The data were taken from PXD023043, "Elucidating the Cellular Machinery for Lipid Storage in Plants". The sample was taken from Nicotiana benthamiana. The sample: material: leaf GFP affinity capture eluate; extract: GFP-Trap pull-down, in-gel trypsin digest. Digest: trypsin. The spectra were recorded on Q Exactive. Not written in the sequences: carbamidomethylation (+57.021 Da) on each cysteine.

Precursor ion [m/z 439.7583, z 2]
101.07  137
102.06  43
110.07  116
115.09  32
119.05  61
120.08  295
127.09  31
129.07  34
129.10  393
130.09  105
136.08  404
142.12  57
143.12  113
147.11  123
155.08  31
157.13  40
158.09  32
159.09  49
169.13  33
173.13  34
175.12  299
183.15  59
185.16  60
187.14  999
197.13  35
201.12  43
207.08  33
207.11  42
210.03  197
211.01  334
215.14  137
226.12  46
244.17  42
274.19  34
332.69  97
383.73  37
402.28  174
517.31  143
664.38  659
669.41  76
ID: TIFDVKR - very likely, 95%
Modified residues: none
Precursor error: -0.1 ppm
Backbone bonds with an ion: 4 of 6
Measured neutral mass: 877.502 Da
Residues the ladder does not order: T1-I2, V5-K6
Labelled peaks: imm F = 120.08, y_1-NH3 = 158.09, y_1 = 175.12, a_2 = 187.14, b_2-H2O = 197.13, b_2 = 215.14, y_5²⁺ = 332.69, y_3 = 402.28, y_4 = 517.31, y_5 = 664.38